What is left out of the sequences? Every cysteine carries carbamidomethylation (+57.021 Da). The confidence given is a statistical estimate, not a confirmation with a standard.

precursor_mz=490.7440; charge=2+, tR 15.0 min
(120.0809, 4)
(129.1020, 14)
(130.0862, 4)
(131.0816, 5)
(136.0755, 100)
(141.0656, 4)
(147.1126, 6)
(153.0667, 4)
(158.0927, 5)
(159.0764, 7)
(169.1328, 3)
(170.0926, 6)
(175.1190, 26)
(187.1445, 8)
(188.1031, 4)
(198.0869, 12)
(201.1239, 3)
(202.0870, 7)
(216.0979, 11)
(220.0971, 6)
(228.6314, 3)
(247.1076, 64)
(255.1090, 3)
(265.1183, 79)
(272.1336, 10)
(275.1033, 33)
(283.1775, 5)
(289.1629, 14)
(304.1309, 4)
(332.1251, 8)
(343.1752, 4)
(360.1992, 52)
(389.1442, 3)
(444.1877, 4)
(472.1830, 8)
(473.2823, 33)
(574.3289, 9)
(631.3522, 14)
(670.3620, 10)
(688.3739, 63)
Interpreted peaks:
175.1190 y1 +R
289.1629 y2 +N
360.1992 y3 +A
473.2823 y4 +L
574.3289 y5 +T
631.3522 y6 +G
688.3739 y7 +G
158.0927 y1-17
272.1336 y2-17
343.1752 y3-17
228.6314 y4-17^2
670.3620 y7-18
275.1033 b2-18
332.1251 b3-18
389.1442 b4-18
265.1183 a2
131.0816 int(GT-28)
141.0656 int(GT-18)
159.0764 int(GT)
198.0869 int(GGT-18)
216.0979 int(GGT)
136.0755 immonium Y
Putative peptide: EYGGTLANR [firm]
Chemical formula: C41H65N13O15; Monoisotopic mass: 979.4723 Da; Explained intensity: 76%; Measured neutral mass: 979.473 Da; Order not shown by the fragments: E1-Y2

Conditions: Proteins were subjected to digestion with trypsin. Note that the data were acquired on Q Exactive HF with HCD fragmentation.